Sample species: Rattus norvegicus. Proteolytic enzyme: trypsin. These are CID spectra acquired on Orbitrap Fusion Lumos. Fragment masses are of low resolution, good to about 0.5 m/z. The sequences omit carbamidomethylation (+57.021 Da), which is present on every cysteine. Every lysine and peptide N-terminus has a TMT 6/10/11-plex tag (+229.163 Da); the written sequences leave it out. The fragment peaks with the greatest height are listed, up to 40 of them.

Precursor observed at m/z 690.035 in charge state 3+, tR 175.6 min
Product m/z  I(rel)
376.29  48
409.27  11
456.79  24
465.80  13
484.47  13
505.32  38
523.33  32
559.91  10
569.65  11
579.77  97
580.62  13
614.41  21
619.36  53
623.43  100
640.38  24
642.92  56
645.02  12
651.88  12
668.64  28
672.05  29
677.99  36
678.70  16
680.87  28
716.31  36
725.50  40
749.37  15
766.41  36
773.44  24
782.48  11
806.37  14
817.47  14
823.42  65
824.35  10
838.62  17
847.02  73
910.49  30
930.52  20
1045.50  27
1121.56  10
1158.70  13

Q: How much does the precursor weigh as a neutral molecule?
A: 2067.083 Da; that is (m/z − 1.00728) times 3.

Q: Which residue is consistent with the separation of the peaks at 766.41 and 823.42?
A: The residue mass of glycine (G) is 57.02, which matches the gap of 57.01.

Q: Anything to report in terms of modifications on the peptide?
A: No, there is none to report.

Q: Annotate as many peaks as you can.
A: 376.29 -> y(1) +K | 505.32 -> y(2) +E | 619.36 -> y(3) +N | 766.41 -> y(4) +F | 823.42 -> y(5) +G | 910.49 -> y(6) +S | 569.65 -> y(8)++ +DL | 716.31 -> b(6) | 817.47 -> b(7) +T | 409.27 -> b(7)++ | 930.52 -> b(8) +I | 465.80 -> b(8)++ | 1045.50 -> b(9) +D | 523.33 -> b(9)++ | 1158.70 -> b(10) +L | 579.77 -> b(10)++ | 623.43 -> b(11)++ +S | 651.88 -> b(12)++ +G | 725.50 -> b(13)++ +F | 782.48 -> b(14)++ +N | 847.02 -> b(15)++ +E | 749.37 -> y(4)-NH3 | 806.37 -> y(5)-NH3 | 1121.56 -> y(8)-NH3 | 456.79 -> b(8)-H2O++ | 614.41 -> b(11)-H2O++ | 642.92 -> b(12)-H2O++ | 773.44 -> b(14)-H2O++ | 824.35 -> y(5) isotope

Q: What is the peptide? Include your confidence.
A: DGGSAVTIDLSGFNEK (prob. 0.99)

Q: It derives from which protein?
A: Plastin 1 (Pls1, A0A0G2QC04), residues 315 to 330.

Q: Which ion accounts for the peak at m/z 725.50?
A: Identity of m/z 725.50: b(13)++ - the first 13 residues (DGGSAVTIDLSGF), charge 2+.

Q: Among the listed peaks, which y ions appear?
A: y1, y2, y3, y4, y5, y6 and y8.